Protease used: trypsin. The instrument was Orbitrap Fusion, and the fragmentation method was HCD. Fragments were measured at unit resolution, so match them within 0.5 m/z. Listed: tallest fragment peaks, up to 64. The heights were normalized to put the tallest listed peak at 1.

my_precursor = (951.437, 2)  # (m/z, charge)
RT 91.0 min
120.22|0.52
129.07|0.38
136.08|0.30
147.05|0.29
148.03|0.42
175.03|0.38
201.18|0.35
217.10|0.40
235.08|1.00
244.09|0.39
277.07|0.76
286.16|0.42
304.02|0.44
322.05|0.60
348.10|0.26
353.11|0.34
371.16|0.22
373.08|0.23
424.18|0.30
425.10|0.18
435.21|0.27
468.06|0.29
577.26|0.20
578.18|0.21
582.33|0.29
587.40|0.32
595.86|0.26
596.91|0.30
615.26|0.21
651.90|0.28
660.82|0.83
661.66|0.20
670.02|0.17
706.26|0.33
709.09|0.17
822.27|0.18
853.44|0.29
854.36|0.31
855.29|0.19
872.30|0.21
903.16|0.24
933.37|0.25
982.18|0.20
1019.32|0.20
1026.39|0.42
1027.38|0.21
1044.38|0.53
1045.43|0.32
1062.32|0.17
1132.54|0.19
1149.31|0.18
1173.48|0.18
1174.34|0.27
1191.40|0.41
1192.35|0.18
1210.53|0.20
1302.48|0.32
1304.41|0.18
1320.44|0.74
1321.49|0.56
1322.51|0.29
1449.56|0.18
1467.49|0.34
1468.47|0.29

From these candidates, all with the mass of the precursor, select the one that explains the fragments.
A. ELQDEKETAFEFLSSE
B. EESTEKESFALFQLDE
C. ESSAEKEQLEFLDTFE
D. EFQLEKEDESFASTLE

A - ELQDEKETAFEFLSSE. b and y ions matched to peaks: 15 for A, 3 for B, 3 for C and 3 for D.

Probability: 99%
Fragment ions:
imm F: 120.22
y1: 148.03
y2: 235.08
y3: 322.05
b3-H2O: 353.11
b3: 371.16
y4: 435.21
b4-H2O: 468.06
y5: 582.33
b5: 615.26
b11++: 660.82
y12++: 709.09
b7-H2O: 854.36
b7: 872.30
b9-H2O: 1026.39
b9: 1044.38
b9 isotope: 1045.43
b10-H2O: 1173.48
b10-NH3: 1174.34
b10: 1191.40
b10 isotope: 1192.35
b11-H2O: 1302.48
b11: 1320.44
b11 isotope: 1321.49
b12-H2O: 1449.56
b12: 1467.49
b12 isotope: 1468.47